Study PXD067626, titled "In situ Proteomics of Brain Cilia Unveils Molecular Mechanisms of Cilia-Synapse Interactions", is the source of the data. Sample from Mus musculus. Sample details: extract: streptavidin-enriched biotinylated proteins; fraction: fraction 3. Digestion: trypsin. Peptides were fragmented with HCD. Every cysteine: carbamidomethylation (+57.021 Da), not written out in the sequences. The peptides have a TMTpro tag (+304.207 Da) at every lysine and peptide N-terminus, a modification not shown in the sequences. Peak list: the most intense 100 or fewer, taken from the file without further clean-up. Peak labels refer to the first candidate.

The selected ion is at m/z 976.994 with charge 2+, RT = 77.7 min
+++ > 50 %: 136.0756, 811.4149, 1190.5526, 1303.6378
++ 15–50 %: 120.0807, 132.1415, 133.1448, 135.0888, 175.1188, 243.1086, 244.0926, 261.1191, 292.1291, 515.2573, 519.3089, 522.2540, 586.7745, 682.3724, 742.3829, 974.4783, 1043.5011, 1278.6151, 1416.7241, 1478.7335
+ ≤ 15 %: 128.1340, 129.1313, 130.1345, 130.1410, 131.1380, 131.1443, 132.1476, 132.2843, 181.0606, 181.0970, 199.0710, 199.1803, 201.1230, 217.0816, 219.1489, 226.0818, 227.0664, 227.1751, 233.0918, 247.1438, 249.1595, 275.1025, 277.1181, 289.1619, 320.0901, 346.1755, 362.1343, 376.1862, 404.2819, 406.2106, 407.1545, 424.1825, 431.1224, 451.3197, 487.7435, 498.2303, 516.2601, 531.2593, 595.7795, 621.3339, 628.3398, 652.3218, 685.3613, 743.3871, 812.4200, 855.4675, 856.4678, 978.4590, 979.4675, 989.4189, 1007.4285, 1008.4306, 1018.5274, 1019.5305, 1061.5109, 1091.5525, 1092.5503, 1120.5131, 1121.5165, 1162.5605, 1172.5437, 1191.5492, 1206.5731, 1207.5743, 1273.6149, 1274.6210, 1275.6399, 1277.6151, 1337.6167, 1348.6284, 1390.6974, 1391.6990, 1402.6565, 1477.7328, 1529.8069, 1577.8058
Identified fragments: tag reporter (128.1340); tag reporter (129.1313); tag reporter (130.1345); tag reporter (130.1410); tag reporter (131.1380); tag reporter (131.1443); tag reporter (132.1415); tag reporter (132.1476); tag reporter (133.1448); Imm-Y (136.0756); SE-H2O internal (199.0710); LL-CO internal (199.1803); SE internal (217.0816); LL internal (227.1751); y2-H2O (243.1086); y2-NH3 (244.0926); y2 (261.1191); YQ internal (292.1291); b1 (404.2819); y3-NH3 (407.1545); y3 (424.1825); b2 (519.3089); b3 (682.3724); b4 (811.4149); b4 iso1 (812.4200); b5 (974.4783); b6-H2O (1043.5011); b6 (1061.5109); a7 (1162.5605); b7-H2O (1172.5437); b7 (1190.5526); b7 iso1 (1191.5492); a8 (1275.6399); b8 (1303.6378); b9 (1416.7241); b10 (1529.8069)
Leading candidate: VDYEYSELLLYQN 99%
Theoretical neutral mass: 1951.9740 Da | Matched intensity: 55% | Species: Mus musculus | Measured neutral mass: 1951.973 Da